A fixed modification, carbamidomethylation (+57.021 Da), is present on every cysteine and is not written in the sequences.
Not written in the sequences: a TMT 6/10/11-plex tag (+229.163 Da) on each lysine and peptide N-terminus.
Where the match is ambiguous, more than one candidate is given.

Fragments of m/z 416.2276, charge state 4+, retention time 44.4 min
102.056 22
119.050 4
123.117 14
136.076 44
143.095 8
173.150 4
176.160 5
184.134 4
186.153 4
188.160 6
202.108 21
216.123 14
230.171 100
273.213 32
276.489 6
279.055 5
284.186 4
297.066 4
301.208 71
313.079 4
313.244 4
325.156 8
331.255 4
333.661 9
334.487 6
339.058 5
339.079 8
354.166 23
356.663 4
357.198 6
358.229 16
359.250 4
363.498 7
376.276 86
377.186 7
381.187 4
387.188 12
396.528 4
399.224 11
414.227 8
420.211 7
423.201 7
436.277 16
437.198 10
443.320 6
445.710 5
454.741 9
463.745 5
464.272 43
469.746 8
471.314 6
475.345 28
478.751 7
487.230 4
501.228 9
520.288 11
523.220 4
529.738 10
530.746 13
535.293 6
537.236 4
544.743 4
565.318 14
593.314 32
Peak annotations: imm(E) (102.056), imm(Y) (136.076), intact tag (230.171), a1 (273.213), b1 (301.208), y1-NH3 (359.250), y1 (376.276), a2 (436.277), b2 (464.272), y6-H2O++ (469.746), y2 (475.345), y6++ (478.751), y7++ (535.293), a3 (565.318), b3 (593.314)
Top candidate: AYELEQSVVK plus a calcium ion in place of two protons (+37.947 Da), site not determined 0.90
Taxon: Mus musculus; Measured neutral mass: 1660.881 Da

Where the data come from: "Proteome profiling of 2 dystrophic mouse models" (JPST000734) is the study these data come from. The material is from Mus musculus. Conditions of this sample: strain: C57BL/6 background; material: tibialis anterior muscle; health: mixed: healthy and Duchenne muscular dystrophy models; time: 16 weeks of age; multiplexed genotypes: wild type, mdx, mdx52 (3 mice each); fraction: IEF fraction 53. Digest: trypsin. Acquired on Q Exactive with HCD.